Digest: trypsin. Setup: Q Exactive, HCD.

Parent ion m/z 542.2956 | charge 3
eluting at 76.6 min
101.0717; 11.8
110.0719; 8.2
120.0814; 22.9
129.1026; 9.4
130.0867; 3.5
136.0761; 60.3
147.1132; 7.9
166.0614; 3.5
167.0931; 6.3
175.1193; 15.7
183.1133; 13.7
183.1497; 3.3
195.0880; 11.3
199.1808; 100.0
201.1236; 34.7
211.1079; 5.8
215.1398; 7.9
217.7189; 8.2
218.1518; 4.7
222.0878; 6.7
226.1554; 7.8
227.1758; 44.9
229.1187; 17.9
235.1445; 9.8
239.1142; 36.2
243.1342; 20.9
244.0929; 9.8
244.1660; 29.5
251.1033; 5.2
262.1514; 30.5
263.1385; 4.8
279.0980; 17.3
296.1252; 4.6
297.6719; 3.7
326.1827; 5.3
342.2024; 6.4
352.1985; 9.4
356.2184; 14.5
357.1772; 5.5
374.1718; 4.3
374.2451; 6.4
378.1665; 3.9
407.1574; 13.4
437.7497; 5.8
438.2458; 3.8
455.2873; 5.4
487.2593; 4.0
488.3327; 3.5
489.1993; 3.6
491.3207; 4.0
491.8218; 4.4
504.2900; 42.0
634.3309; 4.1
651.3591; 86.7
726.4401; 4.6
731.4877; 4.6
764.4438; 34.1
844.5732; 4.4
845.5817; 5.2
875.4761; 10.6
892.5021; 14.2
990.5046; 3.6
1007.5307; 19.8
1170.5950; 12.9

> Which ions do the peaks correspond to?
m/z 101.0717: immonium Q
m/z 120.0814: immonium F
m/z 136.0761: immonium Y
m/z 175.1193: y1
m/z 199.1808: a2
m/z 201.1236: int(EV-CO)
m/z 211.1079: int(EV-H2O)
m/z 215.1398: int(LE-CO)
m/z 227.1758: b2
m/z 229.1187: int(EV)
m/z 235.1445: int(VY-CO)
m/z 243.1342: int(LE)
m/z 244.0929: int(DQ)
m/z 251.1033: int(YD-CO)
m/z 262.1514: y2
m/z 263.1385: int(VY)
m/z 279.0980: int(YD)
m/z 326.1827: y4++
m/z 342.2024: int(LEV)
m/z 356.2184: b3
m/z 357.1772: int(DQL)
m/z 378.1665: int(VYD)
m/z 407.1574: int(YDQ)
m/z 437.7497: y6-H2O++
m/z 438.2458: y6-NH3++
m/z 455.2873: b4
m/z 487.2593: y3-NH3
m/z 504.2900: y3
m/z 634.3309: y4-NH3
m/z 651.3591: y4
m/z 764.4438: y5
m/z 875.4761: y6-NH3
m/z 892.5021: y6
m/z 990.5046: y7-NH3
m/z 1007.5307: y7
m/z 1170.5950: y8

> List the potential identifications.
LLEVYDQLFK[GG]SR 99%

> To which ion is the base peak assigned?
m/z 199.1808 is assigned as a2, that is, the first 2 residues (LL), charge 1+, minus CO.